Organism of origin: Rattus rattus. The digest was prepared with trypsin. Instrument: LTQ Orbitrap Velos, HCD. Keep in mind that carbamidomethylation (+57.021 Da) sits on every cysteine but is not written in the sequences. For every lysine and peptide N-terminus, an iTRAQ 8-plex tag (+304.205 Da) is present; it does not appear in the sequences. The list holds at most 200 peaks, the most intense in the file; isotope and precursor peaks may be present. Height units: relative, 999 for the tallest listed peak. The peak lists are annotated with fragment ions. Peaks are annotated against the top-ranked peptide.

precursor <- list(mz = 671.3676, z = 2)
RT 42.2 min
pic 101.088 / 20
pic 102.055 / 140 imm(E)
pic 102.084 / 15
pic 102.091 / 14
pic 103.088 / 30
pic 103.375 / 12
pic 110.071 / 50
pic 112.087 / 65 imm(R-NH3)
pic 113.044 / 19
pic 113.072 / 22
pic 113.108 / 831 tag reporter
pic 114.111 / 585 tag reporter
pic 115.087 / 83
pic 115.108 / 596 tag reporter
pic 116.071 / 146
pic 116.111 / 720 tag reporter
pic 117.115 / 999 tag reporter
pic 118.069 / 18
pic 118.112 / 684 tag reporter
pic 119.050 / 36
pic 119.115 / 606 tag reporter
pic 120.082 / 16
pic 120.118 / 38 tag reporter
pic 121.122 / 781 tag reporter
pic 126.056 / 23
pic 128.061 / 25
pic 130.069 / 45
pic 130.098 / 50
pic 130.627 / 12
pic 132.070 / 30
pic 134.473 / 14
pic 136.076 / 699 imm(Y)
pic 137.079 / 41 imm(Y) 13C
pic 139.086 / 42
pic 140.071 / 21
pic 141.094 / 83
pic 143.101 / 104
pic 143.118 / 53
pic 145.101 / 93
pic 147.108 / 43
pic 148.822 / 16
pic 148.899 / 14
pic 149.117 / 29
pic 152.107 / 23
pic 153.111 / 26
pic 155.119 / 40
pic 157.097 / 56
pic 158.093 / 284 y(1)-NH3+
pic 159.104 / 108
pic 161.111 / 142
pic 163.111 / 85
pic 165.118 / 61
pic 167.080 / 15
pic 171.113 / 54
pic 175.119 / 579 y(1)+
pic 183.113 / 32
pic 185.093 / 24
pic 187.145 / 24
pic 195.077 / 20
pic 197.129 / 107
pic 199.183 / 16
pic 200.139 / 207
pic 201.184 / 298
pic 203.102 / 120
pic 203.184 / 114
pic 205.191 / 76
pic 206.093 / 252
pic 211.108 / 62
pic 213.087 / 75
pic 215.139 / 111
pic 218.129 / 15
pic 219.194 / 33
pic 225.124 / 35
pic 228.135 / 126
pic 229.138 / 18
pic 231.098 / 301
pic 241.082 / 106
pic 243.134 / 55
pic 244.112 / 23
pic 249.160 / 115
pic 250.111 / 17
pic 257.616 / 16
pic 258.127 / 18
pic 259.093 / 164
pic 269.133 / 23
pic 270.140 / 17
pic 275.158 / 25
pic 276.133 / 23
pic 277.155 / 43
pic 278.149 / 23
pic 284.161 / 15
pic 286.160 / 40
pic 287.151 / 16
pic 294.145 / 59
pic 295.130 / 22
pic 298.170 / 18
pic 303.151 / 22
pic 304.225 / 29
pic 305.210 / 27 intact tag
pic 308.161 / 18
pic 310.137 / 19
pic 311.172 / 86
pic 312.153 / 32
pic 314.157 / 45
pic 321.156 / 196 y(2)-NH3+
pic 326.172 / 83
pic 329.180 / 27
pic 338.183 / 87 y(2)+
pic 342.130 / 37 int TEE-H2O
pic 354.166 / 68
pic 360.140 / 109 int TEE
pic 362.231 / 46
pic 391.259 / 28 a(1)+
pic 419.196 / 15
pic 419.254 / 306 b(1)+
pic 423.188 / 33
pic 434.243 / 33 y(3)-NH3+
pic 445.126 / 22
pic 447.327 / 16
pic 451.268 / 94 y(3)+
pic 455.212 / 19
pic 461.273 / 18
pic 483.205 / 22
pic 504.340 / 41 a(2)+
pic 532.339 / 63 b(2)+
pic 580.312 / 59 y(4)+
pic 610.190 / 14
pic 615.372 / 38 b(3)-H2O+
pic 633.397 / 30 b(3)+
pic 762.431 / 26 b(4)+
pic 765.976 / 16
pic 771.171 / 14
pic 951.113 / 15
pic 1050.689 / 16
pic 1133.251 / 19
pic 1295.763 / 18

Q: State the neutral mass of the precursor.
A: The value is 1340.721 Da, the product of (m/z − 1.00728) and 2.

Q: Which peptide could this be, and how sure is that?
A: NLTEELYR
Probability: 0.99

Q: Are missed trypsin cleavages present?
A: None.

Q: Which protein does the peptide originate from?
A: Ring finger protein 213 (Rnf213, A0A8I6AKP6, Rattus norvegicus), residues 3210 to 3217; number of other genes with the same peptide: 1.